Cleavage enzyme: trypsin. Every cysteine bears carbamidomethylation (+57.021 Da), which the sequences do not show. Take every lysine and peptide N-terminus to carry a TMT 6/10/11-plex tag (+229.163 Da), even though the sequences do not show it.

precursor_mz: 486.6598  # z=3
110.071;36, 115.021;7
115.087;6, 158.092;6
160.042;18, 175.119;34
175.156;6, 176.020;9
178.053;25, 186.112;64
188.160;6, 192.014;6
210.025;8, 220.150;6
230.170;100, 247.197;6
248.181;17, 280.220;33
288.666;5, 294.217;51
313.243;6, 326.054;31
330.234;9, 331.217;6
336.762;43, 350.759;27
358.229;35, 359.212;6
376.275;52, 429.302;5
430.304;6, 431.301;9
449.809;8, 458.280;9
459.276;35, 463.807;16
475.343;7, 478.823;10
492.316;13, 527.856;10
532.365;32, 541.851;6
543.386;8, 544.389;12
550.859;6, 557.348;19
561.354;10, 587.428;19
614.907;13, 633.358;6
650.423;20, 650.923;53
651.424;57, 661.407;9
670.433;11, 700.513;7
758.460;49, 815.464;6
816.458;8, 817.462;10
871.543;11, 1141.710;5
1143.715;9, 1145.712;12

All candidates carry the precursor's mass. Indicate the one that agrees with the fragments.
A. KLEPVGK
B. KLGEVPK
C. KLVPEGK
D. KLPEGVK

Option D: KLPEGVK.

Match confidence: 99%
Fragment assignments: whole tag 230.170; y1 376.275; b1^2+ 294.217; y5 758.460; y3 532.365; b2^2+ 350.759; b1 587.428; b4^2+ 463.807; b5^2+ 492.316; y6 871.543; y4 661.407; y2 475.343; b2 700.513; b6^2+ 541.851